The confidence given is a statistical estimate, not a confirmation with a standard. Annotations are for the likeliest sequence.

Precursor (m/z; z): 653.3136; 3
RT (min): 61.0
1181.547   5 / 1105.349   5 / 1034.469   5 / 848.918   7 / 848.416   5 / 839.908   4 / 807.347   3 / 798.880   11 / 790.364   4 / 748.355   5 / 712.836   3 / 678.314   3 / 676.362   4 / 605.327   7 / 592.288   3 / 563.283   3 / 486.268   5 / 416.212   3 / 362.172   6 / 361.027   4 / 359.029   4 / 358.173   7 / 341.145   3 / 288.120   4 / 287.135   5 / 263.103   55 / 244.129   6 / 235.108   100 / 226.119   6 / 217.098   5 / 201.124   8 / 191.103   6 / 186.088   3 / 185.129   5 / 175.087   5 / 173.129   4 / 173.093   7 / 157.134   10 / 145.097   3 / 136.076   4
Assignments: 191.103 [y2 +AT], 605.327 [y6], 676.362 [y7 +A], 1034.469 [y10 +DEN], 1181.547 [y11 +F], 712.836 [y13^2 +DK], 748.355 [y14^2 +A], 798.880 [y15^2 +T], 848.416 [y16^2 +V], 263.103 [b2 +DF], 362.172 [b3 +V], 173.093 [y2-18], 358.173 [y4-18], 790.364 [y15-17^2], 839.908 [y16-17^2], 235.108 [a2], 173.129 [int(VT-28)], 186.088 [int(NA)], 201.124 [int(VT)], 244.129 [int(DK)], 287.135 [int(TGQ)], 288.120 [int(TAD)], 416.212 [int(TADK)], 848.918 [y16^2 isotope]
Interpretation: DFVTADKFDENAKTGQAT
Reliability: 99%
Modifications: none | Precursor mass error: +6.4 ppm | Explained intensity: 79% | Bonds covered: 9 of 17 | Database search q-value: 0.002 | Protein: Phosphoglycerate kinase 1 (PGK1, P00558) | Species: Homo sapiens | Precursor neutral mass: 1956.919 Da

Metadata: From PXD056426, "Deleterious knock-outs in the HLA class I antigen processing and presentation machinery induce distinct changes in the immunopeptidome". Sample origin: Homo sapiens. Sample conditions: strain: HAP1; material: cultured cells; extract: HLA class I immunopeptides (W6/32 immunoprecipitation). Was there a digestion step? No, the peptides were measured without protease treatment. The mass spectrometer used was Q Exactive HF, with HCD as the fragmentation method.